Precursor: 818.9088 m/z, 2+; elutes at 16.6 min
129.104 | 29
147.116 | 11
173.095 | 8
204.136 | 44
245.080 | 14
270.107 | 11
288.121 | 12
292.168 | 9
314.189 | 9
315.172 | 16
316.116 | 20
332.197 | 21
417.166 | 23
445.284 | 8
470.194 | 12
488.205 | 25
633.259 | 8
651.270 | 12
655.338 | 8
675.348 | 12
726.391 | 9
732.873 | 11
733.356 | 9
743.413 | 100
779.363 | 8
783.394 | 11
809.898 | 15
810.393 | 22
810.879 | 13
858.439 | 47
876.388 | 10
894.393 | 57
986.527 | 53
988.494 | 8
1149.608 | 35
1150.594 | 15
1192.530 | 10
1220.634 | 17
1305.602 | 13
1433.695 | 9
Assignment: ATDEAYKDPSNLQGK (confidence 99%)
Calculated mass: 1635.7740 Da
Mass error: +17.7 ppm
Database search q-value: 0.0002
Source protein: Spectrin alpha chain, non-erythrocytic 1 (SPTAN1, Q13813)
Protein's organism: Homo sapiens
Termini: one end was not made by the enzyme
Residues whose order the peaks leave open: P9-N11
Assigned peaks:
* 147.116 = y1
* 204.136 = y2
* 332.197 = y3
* 445.284 = y4
* 743.413 = y7
* 858.439 = y8
* 986.527 = y9
* 1149.608 = y10
* 1220.634 = y11
* 675.348 = y12 2+
* 732.873 = y13 2+
* 783.394 = y14 2+
* 173.095 = b2
* 288.121 = b3
* 417.166 = b4
* 488.205 = b5
* 651.270 = b6
* 779.363 = b7
* 894.393 = b8
* 1192.530 = b11
* 1305.602 = b12
* 1433.695 = b13
* 129.104 = y1-H2O
* 315.172 = y3-NH3
* 726.391 = y7-NH3
* 270.107 = b3-H2O
* 470.194 = b5-H2O
* 633.259 = b6-H2O
* 876.388 = b8-H2O
* 809.898 = p-H2O 2+
* 810.393 = p-NH3 2+
* 245.080 = int(DE)
* 292.168 = int(YK)
* 316.116 = int(DEA)

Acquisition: Taxonomy: Homo sapiens. Sample conditions: strain: HK-2; material: cells. Digestion enzyme: trypsin. Instrument = Q Exactive; fragmentation = HCD.